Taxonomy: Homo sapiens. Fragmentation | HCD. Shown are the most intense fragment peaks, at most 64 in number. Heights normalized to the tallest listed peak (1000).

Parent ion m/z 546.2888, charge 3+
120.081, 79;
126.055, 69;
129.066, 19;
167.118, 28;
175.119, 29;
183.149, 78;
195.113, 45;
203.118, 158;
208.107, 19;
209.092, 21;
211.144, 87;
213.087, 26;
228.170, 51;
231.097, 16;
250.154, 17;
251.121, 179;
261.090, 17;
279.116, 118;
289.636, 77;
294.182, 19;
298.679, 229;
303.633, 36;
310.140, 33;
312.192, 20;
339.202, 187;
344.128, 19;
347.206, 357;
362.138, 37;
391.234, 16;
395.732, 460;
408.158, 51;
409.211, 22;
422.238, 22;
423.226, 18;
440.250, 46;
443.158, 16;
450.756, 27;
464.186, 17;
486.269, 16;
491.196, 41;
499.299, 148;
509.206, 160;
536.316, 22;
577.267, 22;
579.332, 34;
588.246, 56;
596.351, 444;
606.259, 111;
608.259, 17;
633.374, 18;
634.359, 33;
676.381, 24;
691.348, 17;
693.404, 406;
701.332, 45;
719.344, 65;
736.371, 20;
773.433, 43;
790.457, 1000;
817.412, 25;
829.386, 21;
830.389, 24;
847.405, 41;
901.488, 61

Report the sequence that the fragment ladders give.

The 3+ precursor ion, m/z 546.2888, has neutral mass 1635.845 Da.

y series from the C-terminal end, starting value H2O + H+ (19.018):
y1 175.119: +156.101 = R
y(n) 499.299: +324.180 = an unresolved gap
y(n) 596.351: +97.052 = P
y(n) 693.404: +97.053 = P
y(n) 790.457: +97.053 = P
Subtract the last y ion from the whole peptide (MH+): 846.39 = an unresolved gap

The b series is read from the N-terminus and starts from a proton (1.007):
b2 279.116: +278.109 = a gap that fits D + Y, or F + M (order open)
b3 408.158: +129.042 = E
b4 509.206: +101.048 = T
b5 606.259: +97.053 = P
b6 719.344: +113.085 = L/I
b7 847.405: +128.061 = Q

From these steps alone: <278.109>ETPLQPPP<324.180>R. Read L as L or I.

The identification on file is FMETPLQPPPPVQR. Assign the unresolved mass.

FM accounts for the 278.109 gap (calc. 278.109).
PVQ accounts for the 324.180 gap (calc. 324.180).
The whole peptide comes to 1635.844 Da, against 1635.845 measured.

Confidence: 99%
Annotated peaks:
- imm. F, 120.081
- int(PP-28), 167.118
- y1, 175.119
- int(PL-28), 183.149
- int(PP), 195.113
- int(PL), 211.144
- int(ET-18), 213.087
- int(ET), 231.097
- y4^2+, 250.154
- a2, 251.121
- int(ME), 261.090
- b2, 279.116
- int(PPV), 294.182
- y5^2+, 298.679
- int(TPL), 312.192
- int(PLQ), 339.202
- int(MET-18), 344.128
- y6^2+, 347.206
- int(MET), 362.138
- int(PPPV), 391.234
- y7^2+, 395.732
- b3, 408.158
- int(PPVQ), 422.238
- int(TPLQ), 440.250
- b4-18, 491.196
- y4, 499.299
- b4, 509.206
- b5-18, 588.246
- y5, 596.351
- b5, 606.259
- y6-17, 676.381
- a6, 691.348
- y6, 693.404
- b6-18, 701.332
- b6, 719.344
- y7-17, 773.433
- y7, 790.457
- b7-18, 829.386
- b7, 847.405
- y8-17, 901.488